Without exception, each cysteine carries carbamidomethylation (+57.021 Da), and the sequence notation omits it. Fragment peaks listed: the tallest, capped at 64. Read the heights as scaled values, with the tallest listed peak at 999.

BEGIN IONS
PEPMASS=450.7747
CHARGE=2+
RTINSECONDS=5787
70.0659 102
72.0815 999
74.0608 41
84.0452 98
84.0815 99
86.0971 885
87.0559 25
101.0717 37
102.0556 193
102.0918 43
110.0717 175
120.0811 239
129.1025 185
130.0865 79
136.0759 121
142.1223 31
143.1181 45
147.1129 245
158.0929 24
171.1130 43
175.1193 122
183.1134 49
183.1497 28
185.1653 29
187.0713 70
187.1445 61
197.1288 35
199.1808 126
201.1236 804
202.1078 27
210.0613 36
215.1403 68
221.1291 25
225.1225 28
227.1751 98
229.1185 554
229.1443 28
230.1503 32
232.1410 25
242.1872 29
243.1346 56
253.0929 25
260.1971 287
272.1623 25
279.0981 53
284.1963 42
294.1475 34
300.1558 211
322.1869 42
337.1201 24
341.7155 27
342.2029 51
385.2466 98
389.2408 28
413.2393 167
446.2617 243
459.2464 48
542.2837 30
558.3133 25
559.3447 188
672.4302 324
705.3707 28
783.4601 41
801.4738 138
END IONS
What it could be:
- VELLGEIK (99%)
Calculated mass: 899.5328 Da
Precursor mass error: +2.3 ppm
Explained intensity: 78%
Source protein: Probable dolichol-phosphate mannosyltransferase subunit 3 (dpm-3, Q9XVV5)
Protein positions: 75-82
Species: Caenorhabditis elegans
Precursor neutral mass: 899.535 Da
Peak annotations: immonium V 72.08; immonium E-H2O 84.05; immonium K-NH3 84.08; immonium L/I 86.10; immonium E 102.06; y1-H2O 129.10; y1-NH3 130.09; LG-CO internal 143.12; y1 147.11; LG internal 171.11; GE internal 187.07; LL-CO internal 199.18; a2 201.12; EL-CO internal 215.14; EL-H2O internal 225.12; LL internal 227.18; b2 229.12; y2-H2O 242.19; EL internal 243.13; y2 260.20; LLG internal 284.20; LGE internal 300.16; b3 342.20; y3 389.24; ELLG internal 413.24; y4 446.26; y5 559.34; y6 672.43; y7-H2O 783.46; y7 801.47

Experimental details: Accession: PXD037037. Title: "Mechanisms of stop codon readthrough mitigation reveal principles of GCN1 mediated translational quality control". Species listed for the study: Caenorhabditis elegans and Homo sapiens. Digest: trypsin. Fragmentation by HCD; spectra measured on Q Exactive HF.